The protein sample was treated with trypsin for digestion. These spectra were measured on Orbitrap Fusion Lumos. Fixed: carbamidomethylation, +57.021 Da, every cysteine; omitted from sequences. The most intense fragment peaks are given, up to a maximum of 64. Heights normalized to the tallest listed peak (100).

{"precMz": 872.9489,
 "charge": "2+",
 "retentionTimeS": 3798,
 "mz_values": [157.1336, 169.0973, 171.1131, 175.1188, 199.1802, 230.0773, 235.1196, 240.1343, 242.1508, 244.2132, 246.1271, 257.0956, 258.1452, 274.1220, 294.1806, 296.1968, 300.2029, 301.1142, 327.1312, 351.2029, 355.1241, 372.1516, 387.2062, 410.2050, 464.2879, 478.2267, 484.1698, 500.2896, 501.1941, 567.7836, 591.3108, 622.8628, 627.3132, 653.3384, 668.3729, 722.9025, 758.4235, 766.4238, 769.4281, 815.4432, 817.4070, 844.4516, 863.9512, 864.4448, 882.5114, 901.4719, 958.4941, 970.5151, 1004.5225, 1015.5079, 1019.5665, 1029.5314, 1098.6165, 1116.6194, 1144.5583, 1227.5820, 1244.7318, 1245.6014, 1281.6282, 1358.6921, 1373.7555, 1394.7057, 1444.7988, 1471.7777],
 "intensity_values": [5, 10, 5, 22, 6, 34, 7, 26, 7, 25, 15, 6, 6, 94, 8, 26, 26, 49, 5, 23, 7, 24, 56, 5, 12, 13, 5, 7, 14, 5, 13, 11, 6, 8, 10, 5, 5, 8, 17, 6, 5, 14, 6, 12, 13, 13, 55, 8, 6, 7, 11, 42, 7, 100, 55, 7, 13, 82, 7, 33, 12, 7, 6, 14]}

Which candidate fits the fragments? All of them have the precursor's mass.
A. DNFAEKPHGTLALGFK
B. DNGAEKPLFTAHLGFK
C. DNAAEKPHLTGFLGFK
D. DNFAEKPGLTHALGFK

Answer: C

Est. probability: 90%
Fragment annotation:
1116.6194: y10
301.1142: b3
230.0773: b2
372.1516: b4
351.2029: y3
769.4281: y7
501.1941: b5
1244.7318: y11
882.5114: y8
864.4448: precursor-NH3 2+
1373.7555: y12
464.2879: y4
1019.5665: y9
622.8628: y11 2+
668.3729: y6
653.3384: internal PHLTGF
294.1806: y2
1394.7057: b13
355.1241: b4-NH3
1098.6165: y10-H2O
1281.6282: b12
1444.7988: y13
815.4432: y15 2+
863.9512: precursor-H2O 2+
758.4235: y14 2+
484.1698: b5-NH3
567.7836: b11 2+
722.9025: y13 2+